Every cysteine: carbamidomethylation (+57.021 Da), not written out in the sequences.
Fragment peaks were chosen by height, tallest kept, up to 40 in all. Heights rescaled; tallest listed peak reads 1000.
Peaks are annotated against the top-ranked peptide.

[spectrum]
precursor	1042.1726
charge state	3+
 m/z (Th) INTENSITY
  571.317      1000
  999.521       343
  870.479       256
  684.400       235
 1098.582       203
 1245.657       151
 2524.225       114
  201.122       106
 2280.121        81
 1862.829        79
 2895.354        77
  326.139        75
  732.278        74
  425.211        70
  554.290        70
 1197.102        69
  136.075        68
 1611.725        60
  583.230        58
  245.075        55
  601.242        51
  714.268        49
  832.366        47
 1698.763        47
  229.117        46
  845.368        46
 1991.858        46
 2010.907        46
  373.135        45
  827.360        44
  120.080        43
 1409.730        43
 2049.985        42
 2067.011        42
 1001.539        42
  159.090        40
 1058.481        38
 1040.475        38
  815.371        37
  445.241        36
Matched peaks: 571.317 -> y5; 684.400 -> y6; 870.479 -> y7; 999.521 -> y8; 1098.582 -> y9; 1245.657 -> y10; 2067.011 -> y17; 2280.121 -> y19; 1197.102 -> y20^2+; 2524.225 -> y21; 229.117 -> b2; 601.242 -> b5; 732.278 -> b6; 845.368 -> b7; 1058.481 -> b9; 815.371 -> b14^2+; 554.290 -> y5-NH3; 2049.985 -> y17-NH3; 583.230 -> b5-H2O; 714.268 -> b6-H2O; 827.360 -> b7-H2O; 1040.475 -> b9-H2O; 1611.725 -> b14-H2O; 1698.763 -> b15-H2O; 1862.829 -> b16-NH3; 201.122 -> a2; 245.075 -> internal DE; 373.135 -> internal DEQ; 425.211 -> internal PNNV; 120.080 -> F immonium; 136.075 -> Y immonium; 159.090 -> W immonium
Top hit: EVDEQMLNVQNKNSSYFVEWIPNNVK
Reliability: probable
PTMs: none
Mass error: -0.4 ppm
Backbone bonds with an ion: 12 of 25
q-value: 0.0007
Measured neutral mass: 3123.496 Da
Order not shown by the fragments: E1-V2, D3-Q5, N8-V9, Q10-S14, S15-Y16, P22-K26

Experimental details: The study's record names Homo sapiens and Mus musculus. Proteins were proteolysed with trypsin. Processing: isotope clusters collapsed and converted to charge 1; other peaks left as measured.